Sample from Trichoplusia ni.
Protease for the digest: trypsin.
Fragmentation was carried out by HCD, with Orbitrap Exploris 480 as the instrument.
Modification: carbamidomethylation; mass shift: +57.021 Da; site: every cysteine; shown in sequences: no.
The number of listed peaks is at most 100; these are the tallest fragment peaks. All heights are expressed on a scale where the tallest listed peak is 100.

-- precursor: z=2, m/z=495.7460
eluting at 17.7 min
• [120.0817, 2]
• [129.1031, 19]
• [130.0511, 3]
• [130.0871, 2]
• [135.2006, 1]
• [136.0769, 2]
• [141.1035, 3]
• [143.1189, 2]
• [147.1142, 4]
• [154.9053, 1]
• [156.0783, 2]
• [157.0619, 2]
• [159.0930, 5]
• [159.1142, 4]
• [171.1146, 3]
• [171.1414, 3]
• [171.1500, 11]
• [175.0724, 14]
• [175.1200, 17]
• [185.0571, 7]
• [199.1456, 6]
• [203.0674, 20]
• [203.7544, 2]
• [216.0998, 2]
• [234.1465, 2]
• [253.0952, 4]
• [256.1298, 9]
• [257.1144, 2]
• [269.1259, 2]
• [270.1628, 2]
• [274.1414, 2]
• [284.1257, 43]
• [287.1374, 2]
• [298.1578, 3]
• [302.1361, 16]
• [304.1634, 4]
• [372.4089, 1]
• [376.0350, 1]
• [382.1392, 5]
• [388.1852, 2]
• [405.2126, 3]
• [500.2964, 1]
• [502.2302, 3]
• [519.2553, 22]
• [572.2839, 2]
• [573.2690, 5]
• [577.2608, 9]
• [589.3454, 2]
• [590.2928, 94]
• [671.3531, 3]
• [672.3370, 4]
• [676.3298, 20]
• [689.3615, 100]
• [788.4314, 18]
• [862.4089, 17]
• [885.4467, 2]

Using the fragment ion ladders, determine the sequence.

Precursor: m/z 495.7460; charge: 2+; neutral mass: 989.477 Da.

y-ion series, C-terminus onward, starting at 19.018 (water plus a proton):
y1 175.1200: +156.1022 = R
y2 304.1634: +129.0434 = E
y3 405.2126: +101.0492 = T
y4 519.2553: +114.0427 = N
y5 590.2928: +71.0375 = A
y6 689.3615: +99.0687 = V
y7 788.4314: +99.0699 = V
MH+ exceeds the last y ion by 202.05, corresponding to a gap consistent with D + S

b ions, from the N-terminus, starting at a proton (1.007):
b2 203.0674: +202.0601 = a gap consistent with A + M, or D + S
b3 302.1361: +99.0687 = V

Together the steps give [gap 202.0601]VVANTER, with each open stretch written as its mass.

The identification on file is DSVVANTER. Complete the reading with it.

202.0601 = DS (calculated 202.059)
Calculated mass 989.478 Da; observed 989.477 Da.

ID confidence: secure, 99%
Marked peaks: [(175.1200, "y1 +R"), (304.1634, "y2 +E"), (405.2126, "y3 +T"), (519.2553, "y4 +N"), (590.2928, "y5 +A"), (689.3615, "y6 +V"), (788.4314, "y7 +V"), (203.0674, "b2 +DS"), (302.1361, "b3 +V"), (287.1374, "y2-NH3"), (388.1852, "y3-NH3"), (502.2302, "y4-NH3"), (572.2839, "y5-H2O"), (573.2690, "y5-NH3"), (671.3531, "y6-H2O"), (672.3370, "y6-NH3"), (185.0571, "b2-H2O"), (284.1257, "b3-H2O"), (175.0724, "a2"), (274.1414, "a3"), (143.1189, "int. VA-CO"), (171.1146, "int. VA"), (171.1500, "int. VV-CO"), (199.1456, "int. VV"), (216.0998, "int. NT")]